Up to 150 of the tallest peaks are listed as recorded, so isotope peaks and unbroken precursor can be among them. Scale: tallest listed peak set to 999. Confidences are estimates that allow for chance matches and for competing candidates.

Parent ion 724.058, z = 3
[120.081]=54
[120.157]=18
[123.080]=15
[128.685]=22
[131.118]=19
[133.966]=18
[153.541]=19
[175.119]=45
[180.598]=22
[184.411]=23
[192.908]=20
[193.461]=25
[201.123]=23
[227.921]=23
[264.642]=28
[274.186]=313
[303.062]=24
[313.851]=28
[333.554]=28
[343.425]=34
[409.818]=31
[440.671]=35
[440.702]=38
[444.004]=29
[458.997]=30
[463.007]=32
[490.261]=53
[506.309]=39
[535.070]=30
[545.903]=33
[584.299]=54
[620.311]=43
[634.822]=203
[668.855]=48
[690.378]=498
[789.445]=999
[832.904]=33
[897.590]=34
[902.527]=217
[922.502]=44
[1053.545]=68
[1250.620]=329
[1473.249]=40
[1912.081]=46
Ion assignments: y1 at 175.119; y2 at 274.186; y4 at 490.261; y6 at 690.378; y7 at 789.445; y8 at 902.527; b5 at 506.309; b10 at 1053.545; b11²⁺ at 584.299; b12²⁺ at 634.822; b12-H2O at 1250.620; int. VT at 201.123; immonium F at 120.081
Candidates:
1. GVIHVQASFNNTIVTVTDVR (90%)
Formula: C95H156N28O30 | Monoisotopic mass: 2169.1542 Da | Share of listed intensity explained: 76% | Bond coverage: 9 of 19 | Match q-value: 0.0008 | From protein: Small ribosomal subunit protein uS11c (rps11, P56802) | Protein positions: 28-47 | Observed mass: 2169.152 Da

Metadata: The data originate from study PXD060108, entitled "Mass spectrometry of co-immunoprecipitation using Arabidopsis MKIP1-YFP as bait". Sample: Arabidopsis thaliana. Sample details: strain: Col-0; extract: anti-YFP co-immunoprecipitate. The enzyme used for digestion was trypsin. Note that the instrument was Q Exactive. The peak lists were processed by MaxQuant, which moves fragments of known charge to their 1+ m/z.